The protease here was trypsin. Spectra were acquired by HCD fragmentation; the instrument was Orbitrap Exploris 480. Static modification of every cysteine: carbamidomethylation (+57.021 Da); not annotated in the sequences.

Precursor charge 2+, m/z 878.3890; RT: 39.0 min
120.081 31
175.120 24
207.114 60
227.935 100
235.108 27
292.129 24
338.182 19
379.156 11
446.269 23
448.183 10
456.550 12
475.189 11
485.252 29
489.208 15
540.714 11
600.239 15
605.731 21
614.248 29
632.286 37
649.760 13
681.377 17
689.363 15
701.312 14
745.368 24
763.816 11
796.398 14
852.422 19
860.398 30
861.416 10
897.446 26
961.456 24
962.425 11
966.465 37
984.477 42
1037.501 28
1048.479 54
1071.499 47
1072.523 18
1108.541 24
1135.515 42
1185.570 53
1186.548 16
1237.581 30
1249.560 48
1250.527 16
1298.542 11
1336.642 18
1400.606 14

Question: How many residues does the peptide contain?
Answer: Residues: 15.

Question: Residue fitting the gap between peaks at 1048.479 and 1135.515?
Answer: Spacing 87.036 -> serine (S), residue mass 87.032.

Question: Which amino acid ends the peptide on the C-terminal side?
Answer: Arginine (R).

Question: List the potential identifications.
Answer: SFGSQNSSTDIM[+15.9949]FYR, 99%

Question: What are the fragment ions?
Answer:
207.114,a2
1048.479,y8
1249.560,y10
984.477,y8-CH4SO
1135.515,y9
632.286,y4
120.081,imm. F
860.398,y6
485.252,y3
235.108,b2
897.446,y7-CH4SO
745.368,y5
292.129,b3
175.120,y1
961.456,y7
338.182,y2
681.377,y5-CH4SO
489.208,b5-H2O
1400.606,b13-H2O
796.398,y6-CH4SO
379.156,b4

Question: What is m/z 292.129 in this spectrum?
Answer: That peak, m/z 292.129, is b3: the first 3 residues (SFG), charge 1+.

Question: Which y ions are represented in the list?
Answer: y1, y2, y3, y4, y5, y6, y7, y8, y9 and y10.

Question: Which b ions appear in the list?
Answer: b2, b3 and b4.

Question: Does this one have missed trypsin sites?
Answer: Missed sites: 0.